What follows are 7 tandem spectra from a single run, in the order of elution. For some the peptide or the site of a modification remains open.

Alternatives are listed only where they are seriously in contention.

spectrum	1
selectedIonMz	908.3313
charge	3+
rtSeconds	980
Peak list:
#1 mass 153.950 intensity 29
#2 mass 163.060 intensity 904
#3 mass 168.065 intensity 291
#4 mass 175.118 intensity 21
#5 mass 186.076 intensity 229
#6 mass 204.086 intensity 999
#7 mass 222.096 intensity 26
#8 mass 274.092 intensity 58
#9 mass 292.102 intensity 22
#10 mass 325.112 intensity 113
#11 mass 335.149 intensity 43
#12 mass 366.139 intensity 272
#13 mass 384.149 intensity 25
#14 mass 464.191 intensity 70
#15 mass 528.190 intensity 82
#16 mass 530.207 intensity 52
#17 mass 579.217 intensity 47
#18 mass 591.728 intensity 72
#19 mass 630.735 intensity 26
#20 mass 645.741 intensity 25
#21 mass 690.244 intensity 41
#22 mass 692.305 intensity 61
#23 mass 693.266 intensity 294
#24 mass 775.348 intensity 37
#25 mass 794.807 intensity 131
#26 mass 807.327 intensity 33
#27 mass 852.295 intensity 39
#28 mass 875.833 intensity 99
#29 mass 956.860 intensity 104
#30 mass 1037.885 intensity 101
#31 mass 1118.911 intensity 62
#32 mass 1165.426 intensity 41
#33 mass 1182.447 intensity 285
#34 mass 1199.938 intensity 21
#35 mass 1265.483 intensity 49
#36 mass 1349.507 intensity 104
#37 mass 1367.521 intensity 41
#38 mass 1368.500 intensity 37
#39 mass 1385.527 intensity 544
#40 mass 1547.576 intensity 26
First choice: NC[Carbamidomethyl]TDIDEC[Carbamidomethyl]R carrying about 1541 Da of N-glycan of unsettled composition
Confidence in the match: probable
Measured neutral mass: 2721.972 Da
Assignments:
mz,ion
175.118,y1
335.149,y2
464.191,y3
579.217,y4
692.305,y5
807.327,y6
168.065,ox HexNAc-2H2O
186.076,ox HexNAc-H2O
204.086,ox HexNAc
366.139,ox HexHexNAc
528.190,ox Hex2HexNAc
530.207,Y2+++
591.728,Y0++
693.266,Y1++
794.807,Y2++
875.833,Y3++
956.860,Y4++
1037.885,Y5++
1182.447,Y0
1385.527,Y1

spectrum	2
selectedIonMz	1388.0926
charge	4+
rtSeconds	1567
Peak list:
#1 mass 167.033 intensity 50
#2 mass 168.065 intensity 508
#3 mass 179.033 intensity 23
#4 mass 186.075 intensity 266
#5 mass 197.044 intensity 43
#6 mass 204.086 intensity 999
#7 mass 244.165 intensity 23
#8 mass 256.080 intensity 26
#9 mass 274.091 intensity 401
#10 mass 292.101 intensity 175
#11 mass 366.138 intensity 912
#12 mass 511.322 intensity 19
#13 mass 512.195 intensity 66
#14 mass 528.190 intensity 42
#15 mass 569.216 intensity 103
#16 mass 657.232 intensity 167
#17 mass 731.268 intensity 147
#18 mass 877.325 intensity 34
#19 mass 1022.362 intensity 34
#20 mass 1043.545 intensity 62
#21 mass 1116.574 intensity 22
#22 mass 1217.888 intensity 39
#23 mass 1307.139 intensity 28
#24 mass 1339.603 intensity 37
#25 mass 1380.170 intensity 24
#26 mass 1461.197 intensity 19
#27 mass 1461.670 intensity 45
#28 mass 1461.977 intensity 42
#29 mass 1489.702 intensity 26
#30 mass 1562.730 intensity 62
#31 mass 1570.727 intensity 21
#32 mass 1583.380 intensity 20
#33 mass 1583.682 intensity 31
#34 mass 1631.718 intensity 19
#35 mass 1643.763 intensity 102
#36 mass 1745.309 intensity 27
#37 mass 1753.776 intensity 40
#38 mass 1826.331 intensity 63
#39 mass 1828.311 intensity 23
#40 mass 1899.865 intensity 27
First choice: unidentified
Measured neutral mass: 5548.341 Da

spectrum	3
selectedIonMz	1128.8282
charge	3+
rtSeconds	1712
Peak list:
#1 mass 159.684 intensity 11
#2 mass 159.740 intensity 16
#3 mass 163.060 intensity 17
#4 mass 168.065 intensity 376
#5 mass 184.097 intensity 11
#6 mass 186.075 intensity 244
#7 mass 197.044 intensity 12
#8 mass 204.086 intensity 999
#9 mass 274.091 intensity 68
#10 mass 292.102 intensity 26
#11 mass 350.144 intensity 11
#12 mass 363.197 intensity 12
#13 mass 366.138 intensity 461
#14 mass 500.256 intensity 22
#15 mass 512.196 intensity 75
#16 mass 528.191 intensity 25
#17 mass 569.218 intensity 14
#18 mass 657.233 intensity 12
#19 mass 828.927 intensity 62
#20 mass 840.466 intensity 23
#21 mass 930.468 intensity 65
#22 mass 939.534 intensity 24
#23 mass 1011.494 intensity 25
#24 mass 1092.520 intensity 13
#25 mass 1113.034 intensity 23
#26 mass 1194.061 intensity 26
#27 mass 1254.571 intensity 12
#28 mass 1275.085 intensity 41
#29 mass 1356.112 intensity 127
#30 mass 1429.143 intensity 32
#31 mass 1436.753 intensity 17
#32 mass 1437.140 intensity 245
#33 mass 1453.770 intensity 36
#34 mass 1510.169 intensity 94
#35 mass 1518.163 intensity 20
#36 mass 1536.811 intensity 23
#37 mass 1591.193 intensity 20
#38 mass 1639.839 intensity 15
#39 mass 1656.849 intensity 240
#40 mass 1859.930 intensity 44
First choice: GNETIVNLIHSTR, glycosylated (about 1931 Da of glycan, composition uncertain)
Confidence in the match: probable
Measured neutral mass: 3383.463 Da
Assignments:
mz,ion
363.197,y3
500.256,y4
840.466,y7
939.534,y8
168.065,ox HexNAc-2H2O
186.075,ox HexNAc-H2O
204.086,ox HexNAc
366.138,ox HexHexNAc
512.196,ox HexHexNAcFuc
528.191,ox Hex2HexNAc
828.927,Y1++
930.468,Y2++
1011.494,Y3++
1092.520,Y4++
1453.770,Y0
1656.849,Y1
1859.930,Y2

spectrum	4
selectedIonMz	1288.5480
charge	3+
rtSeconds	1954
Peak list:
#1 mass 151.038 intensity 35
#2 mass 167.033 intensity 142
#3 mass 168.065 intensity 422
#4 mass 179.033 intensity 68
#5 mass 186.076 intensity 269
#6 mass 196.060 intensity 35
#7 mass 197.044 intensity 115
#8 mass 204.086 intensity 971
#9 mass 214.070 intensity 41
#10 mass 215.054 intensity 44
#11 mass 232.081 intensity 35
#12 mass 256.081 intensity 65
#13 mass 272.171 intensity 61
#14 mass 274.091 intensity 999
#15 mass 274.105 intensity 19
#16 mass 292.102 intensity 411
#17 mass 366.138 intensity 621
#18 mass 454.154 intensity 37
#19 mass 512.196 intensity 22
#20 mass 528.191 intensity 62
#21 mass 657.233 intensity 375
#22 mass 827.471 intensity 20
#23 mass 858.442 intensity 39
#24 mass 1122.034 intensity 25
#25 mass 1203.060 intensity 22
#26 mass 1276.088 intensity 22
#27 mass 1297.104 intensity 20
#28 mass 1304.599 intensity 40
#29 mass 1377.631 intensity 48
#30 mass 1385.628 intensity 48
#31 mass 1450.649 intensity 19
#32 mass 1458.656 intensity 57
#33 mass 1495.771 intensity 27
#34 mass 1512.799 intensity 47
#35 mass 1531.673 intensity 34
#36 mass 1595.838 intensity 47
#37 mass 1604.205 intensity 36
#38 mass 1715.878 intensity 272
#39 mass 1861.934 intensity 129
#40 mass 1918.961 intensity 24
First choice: unassigned
Measured neutral mass: 3862.622 Da

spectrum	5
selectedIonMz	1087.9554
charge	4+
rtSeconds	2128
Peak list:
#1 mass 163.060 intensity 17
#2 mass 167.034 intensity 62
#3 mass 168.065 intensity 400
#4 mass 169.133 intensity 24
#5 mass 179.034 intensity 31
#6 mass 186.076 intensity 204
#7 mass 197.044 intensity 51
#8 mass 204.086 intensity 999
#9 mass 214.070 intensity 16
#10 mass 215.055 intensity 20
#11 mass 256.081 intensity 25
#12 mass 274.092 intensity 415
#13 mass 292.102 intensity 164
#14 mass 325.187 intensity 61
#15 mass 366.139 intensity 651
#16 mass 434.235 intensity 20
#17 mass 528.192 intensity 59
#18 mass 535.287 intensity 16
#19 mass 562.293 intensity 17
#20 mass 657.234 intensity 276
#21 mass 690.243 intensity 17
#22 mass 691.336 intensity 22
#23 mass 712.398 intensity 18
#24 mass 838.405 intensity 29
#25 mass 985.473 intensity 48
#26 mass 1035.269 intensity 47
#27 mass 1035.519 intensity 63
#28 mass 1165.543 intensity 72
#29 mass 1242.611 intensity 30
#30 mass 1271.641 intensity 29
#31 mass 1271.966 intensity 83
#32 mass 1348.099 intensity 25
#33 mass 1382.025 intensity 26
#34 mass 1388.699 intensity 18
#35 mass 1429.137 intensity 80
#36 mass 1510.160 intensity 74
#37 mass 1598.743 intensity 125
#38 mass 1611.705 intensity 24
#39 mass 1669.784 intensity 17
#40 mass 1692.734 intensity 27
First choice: ENLTAPGSDSAVFFEQGTTR with an N-glycan of about 2222 Da, composition not settled
Confidence in the match: probable
Measured neutral mass: 4347.792 Da
Assignments:
mz,ion
434.235,y4
562.293,y5
691.336,y6
838.405,y7
985.473,y8
1242.611,y11
1598.743,y15
1669.784,y16
168.065,ox HexNAc-2H2O
186.076,ox HexNAc-H2O
204.086,ox HexNAc
274.092,ox NeuAc-H2O
292.102,ox NeuAc
366.139,ox HexHexNAc
528.192,ox Hex2HexNAc
657.234,ox HexHexNAcNeuAc
1165.543,Y1++
1348.099,Y3++
1429.137,Y4++
1510.160,Y5++

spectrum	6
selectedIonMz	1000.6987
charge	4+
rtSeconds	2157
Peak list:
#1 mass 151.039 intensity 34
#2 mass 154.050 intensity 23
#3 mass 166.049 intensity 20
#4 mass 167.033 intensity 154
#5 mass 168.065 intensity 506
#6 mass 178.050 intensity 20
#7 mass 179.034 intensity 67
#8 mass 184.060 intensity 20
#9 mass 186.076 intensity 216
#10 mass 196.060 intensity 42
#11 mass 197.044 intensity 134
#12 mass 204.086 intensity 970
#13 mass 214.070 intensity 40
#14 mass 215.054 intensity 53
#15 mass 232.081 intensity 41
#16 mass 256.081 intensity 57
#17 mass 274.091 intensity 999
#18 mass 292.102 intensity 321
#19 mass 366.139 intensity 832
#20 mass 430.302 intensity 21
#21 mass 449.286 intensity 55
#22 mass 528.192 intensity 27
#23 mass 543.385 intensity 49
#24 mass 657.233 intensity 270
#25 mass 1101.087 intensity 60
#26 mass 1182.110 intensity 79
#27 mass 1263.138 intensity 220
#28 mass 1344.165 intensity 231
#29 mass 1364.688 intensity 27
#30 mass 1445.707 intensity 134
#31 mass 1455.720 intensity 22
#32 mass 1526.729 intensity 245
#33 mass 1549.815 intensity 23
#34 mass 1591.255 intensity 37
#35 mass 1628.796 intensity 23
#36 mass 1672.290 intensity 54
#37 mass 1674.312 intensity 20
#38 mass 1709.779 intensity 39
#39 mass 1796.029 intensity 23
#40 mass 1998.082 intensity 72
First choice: VVLHPN[Glycan:HexNAc4Hex5NeuAc2]YSQVDIGLIK
Confidence in the match: probable
Formula: C167H271N27O84; Error: -2.7 ppm; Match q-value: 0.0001; Measured neutral mass: 3998.766 Da; Residues whose order the peaks leave open: V1-H4, P5-D11, G13-K16
Assignments:
mz,ion
430.302,y4
543.385,y5
449.286,b4
168.065,ox HexNAc-2H2O
186.076,ox HexNAc-H2O
204.086,ox HexNAc
274.091,ox NeuAc-H2O
292.102,ox NeuAc
366.139,ox HexHexNAc
528.192,ox Hex2HexNAc
657.233,ox HexHexNAcNeuAc
1101.087,Y2++
1182.110,Y3++
1263.138,Y4++
1344.165,Y5++
1998.082,Y1

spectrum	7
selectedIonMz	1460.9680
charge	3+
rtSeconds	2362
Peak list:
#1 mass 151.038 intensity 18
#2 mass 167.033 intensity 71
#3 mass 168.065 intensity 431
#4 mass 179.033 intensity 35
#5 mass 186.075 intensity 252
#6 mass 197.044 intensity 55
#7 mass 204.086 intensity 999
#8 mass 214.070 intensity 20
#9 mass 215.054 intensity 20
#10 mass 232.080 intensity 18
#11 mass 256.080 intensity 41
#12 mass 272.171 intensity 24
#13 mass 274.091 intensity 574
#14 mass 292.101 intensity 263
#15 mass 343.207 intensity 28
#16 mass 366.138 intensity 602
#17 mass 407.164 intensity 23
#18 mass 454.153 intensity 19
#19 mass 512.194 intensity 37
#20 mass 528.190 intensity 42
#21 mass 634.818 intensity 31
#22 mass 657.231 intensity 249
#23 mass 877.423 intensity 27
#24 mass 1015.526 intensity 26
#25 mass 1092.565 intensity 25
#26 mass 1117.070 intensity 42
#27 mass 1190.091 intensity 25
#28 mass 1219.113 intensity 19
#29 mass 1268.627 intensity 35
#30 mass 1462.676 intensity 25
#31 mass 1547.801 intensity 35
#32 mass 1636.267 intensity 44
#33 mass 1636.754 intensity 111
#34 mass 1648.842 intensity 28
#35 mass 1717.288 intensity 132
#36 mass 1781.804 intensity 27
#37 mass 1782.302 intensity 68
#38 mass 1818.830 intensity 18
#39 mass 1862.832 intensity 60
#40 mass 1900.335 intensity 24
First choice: GPN[Glycan:HexNAc4Hex5Fuc1NeuAc2]LTSPASITFTTGLEAPR
Confidence in the match: probable
Formula: C179H290N30O95; Error: +0.9 ppm; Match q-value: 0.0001; Measured neutral mass: 4379.882 Da; Residues whose order the peaks leave open: G1-L4, S6-I10, T11-E17, P19-R20
Assignments:
mz,ion
272.171,y2
343.207,y3
1092.565,y10
1547.801,y15
1648.842,y16
168.065,ox HexNAc-2H2O
186.075,ox HexNAc-H2O
204.086,ox HexNAc
274.091,ox NeuAc-H2O
292.101,ox NeuAc
366.138,ox HexHexNAc
512.194,ox HexHexNAcFuc
528.190,ox Hex2HexNAc
657.231,ox HexHexNAcNeuAc
1015.526,Y0++
1117.070,Y1++
1190.091,Y1+Fuc++

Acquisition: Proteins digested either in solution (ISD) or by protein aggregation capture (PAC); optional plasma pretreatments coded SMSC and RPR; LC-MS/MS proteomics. The protease here was trypsin. The fragmentation method was HCD.